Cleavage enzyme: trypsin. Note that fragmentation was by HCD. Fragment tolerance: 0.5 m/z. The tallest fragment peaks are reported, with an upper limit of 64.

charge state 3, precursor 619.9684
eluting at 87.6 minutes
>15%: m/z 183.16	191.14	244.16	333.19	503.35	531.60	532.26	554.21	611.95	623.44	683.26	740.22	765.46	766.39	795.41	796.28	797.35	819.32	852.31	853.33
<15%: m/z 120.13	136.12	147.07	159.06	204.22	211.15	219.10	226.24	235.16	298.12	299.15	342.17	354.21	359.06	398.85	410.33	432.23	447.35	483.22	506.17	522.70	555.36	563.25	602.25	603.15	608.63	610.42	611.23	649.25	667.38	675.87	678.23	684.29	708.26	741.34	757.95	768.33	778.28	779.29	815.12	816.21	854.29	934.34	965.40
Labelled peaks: 204.22: y1; 333.19: y2; 432.23: y3; 563.25: y4; 678.23: y5; 765.46: y6; 852.31: y7; 965.40: y8; 483.22: y8++; 531.60: y9++; 554.21: b5; 683.26: b6; 342.17: b6++; 796.28: b7; 447.35: b8++; 708.26: y12-H2O++; 779.29: b7-NH3; 768.33: a7; 684.29: b6 M+1; 766.39: y6 M+1; 797.35: b7 M+1; 853.33: y7 M+1
What it could be: {"APQQEELPLSSDMVEK(cam)": "45%", "APQQEELPLSSDMVE(cam)K": "30%", "anything else": "25%"}
The peaks do not settle the modification site.
Precursor neutral mass: 1856.883 Da